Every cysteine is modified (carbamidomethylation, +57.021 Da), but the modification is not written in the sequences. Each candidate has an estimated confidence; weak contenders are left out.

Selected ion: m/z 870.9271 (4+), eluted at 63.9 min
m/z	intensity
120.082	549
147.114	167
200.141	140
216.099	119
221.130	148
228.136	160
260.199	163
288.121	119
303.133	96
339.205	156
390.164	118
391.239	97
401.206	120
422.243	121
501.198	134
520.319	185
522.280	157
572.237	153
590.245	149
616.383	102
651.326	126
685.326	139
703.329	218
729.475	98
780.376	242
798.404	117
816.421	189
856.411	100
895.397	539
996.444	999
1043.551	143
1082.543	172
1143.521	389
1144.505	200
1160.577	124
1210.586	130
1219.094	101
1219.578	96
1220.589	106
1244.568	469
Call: SSQSEALLNITNNGIHFAPLQTFTDEEMMIK picked at isotope +1
Estimated confidence: weak
Competing matches: SSQSEALLNITNN[Deamidated]GIHFAPLQTFTDEEMMIK (very weak); SSQSEALLNITN[Deamidated]NGIHFAPLQTFTDEEMMIK (very weak)
Protein match: Short/branched chain specific acyl-CoA dehydrogenase, mitochondrial (ACADSB, P45954) | Protein's organism: Homo sapiens | Measured neutral mass: 3479.679 Da (M+1 peak)
Interpreted peaks (first sequence): 147.11 y_1 | 260.20 y_2 | 391.24 y_3 | 522.28 y_4 | 651.33 y_5 | 780.38 y_6 | 895.40 y_7 | 996.44 y_8 | 1143.52 y_9 | 1244.57 y_10 | 1219.09 y_21^2 | 303.13 b_3 | 390.16 b_4 | 590.25 b_6 | 703.33 b_7 | 816.42 b_8 | 1043.55 b_10 | 1210.59 y_21-17^2 | 501.20 b_5-18 | 572.24 b_6-18 | 685.33 b_7-18 | 798.40 b_8-18 | 1160.58 b_22-17^2 | 200.14 internal LN-28 | 216.10 internal SQ | 228.14 internal LN | 288.12 internal SEA | 339.21 internal PLQ | 401.21 internal SEAL | 120.08 F immonium

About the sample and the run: Sample source (organism): Homo sapiens. The digestion used trypsin. Frag. method: HCD.